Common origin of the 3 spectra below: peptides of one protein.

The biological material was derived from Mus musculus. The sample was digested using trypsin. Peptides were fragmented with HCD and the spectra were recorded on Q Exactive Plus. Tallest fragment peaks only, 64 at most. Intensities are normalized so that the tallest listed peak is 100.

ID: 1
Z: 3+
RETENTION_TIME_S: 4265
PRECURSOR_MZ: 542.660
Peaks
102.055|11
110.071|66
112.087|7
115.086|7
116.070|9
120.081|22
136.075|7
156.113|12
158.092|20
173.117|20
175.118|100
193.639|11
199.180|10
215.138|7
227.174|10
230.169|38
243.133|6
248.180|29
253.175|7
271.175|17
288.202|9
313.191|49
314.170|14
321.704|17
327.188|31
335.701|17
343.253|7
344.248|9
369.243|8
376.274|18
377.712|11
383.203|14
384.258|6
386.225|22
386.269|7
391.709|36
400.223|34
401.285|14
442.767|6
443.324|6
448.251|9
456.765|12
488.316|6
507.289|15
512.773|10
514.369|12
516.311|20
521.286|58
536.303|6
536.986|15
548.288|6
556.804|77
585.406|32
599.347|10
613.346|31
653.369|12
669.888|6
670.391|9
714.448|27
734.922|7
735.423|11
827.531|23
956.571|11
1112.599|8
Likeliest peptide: [TMT6plex]-RFHELEAIILR (firm)
Peaks accounted for:
ion	m/z
y1	175.118
b7^2+	556.804
Imm-H	110.071
b6^2+	521.286
tag ion	230.169
b4-NH3^2+	391.709
b4^2+	400.223
y5	585.406
b3-NH3^2+	327.188
b8^2+	613.346
y6	714.448
y7	827.531
Imm-F	120.081
y1-NH3	158.092
b2-NH3	516.311
y2-NH3	271.175
b3^2+	335.701
prec-NH3^3+	536.986
int(LEA)	314.170
y3	401.285
b5^2+	456.765
y4	514.369
b3-NH3	653.369
b1^2+	193.639
y8	956.571
Imm-E	102.055
b6-NH3^2+	512.773
int(II)	227.174
int(II-CO)	199.180
b3	670.391
b5-NH3^2+	448.251
y2	288.202
b7	1112.599
Imm-R-NH3	112.087
int(EL-CO)	215.138
b1	386.269
int(EL)	243.133
b9^2+	669.888
b7-NH3^2+	548.288
y3-NH3	384.258

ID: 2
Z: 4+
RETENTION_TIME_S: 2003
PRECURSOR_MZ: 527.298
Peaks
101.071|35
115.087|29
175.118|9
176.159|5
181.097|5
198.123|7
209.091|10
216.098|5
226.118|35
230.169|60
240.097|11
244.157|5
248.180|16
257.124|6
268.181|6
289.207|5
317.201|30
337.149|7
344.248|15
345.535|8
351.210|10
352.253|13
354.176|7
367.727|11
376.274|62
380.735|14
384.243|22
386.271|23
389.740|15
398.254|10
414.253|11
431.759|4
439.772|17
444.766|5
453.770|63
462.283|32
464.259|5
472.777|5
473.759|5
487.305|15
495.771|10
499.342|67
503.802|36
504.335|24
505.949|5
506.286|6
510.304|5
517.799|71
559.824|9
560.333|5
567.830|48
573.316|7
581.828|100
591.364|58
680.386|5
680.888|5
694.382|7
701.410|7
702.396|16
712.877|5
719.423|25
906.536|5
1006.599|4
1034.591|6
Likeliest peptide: [TMT6plex]-RPPPTQQQPQQSQK[TMT6plex] (firm)
Peaks accounted for:
ion	m/z
b8^2+	581.828
b7^2+	517.799
b6^2+	453.770
y1	376.274
tag ion	230.169
y3	591.364
Imm-Q	101.071
int(QP)	226.118
y4	719.423
y2	504.335
b1	386.271
y4-NH3	702.396
b5^2+	389.740
y2-NH3	487.305
b5-H2O^2+	380.735
y4-H2O^2+	351.210
b10^2+	694.382
b8-NH3^2+	573.316
int(QQP)	354.176
int(QP-CO)	198.123
y4-H2O	701.410
b7	1034.591
int(QQ)	257.124
y2-NH3^2+	244.157
b6	906.536
b6-H2O^2+	444.766
int(QS)	216.098
y6-NH3^2+	464.259
a7	1006.599

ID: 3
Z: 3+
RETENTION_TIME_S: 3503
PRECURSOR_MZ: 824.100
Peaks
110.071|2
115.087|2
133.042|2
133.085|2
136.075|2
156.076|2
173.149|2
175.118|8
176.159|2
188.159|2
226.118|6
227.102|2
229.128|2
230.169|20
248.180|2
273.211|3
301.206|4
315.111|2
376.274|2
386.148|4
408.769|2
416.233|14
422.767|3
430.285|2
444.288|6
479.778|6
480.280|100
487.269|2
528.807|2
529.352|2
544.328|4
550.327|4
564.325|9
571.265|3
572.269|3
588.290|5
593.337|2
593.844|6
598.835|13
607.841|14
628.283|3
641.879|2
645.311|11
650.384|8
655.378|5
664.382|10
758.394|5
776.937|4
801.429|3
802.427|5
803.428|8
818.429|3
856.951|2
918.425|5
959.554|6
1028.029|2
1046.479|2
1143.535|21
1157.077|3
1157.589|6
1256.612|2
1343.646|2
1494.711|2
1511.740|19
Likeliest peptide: [TMT6plex]-ADAK[TMT6plex]DPASLPQC[Carbamidomethyl]LGPGC[Carbamidomethyl]VR (firm)
Peaks accounted for:
ion	m/z
b5^2+	480.280
y10	1143.535
tag ion	230.169
y14	1511.740
b2	416.233
b8^2+	607.841
b8-H2O^2+	598.835
y6	645.311
b9^2+	664.382
b7^2+	564.325
y1	175.118
int(PQ)	226.118
b5	959.554
b9-H2O^2+	655.378
y5	588.290
y7	758.394
y8	918.425
int(DAK[TMT6plex])	544.328
int(PQC[Carbamidomethyl])	386.148
b11^2+	776.937
b1	301.206
y6-NH3	628.283
y10^2+	572.269
b4^2+	422.767
a1	273.211
prec-NH3^3+	818.429
y5-NH3	571.265
y12	1343.646
int(PGC[Carbamidomethyl])	315.111
y17^2+	1028.029
b6^2+	528.807
Imm-C(cam)	133.042
y9	1046.479
b3	487.269
y11	1256.612
y14-NH3	1494.711
b12^2+	856.951

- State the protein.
  CXXC-type zinc finger protein 1 (Cxxc1, Q9CWW7).

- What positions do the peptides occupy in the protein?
  RPPPTQQQPQQSQK (241-254), ADAKDPASLPQCLGPGCVR (368-386), RFHELEAIILR (454-464).

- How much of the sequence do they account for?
  Of the 660 residues in the protein, the peptides cover 44, or 7%.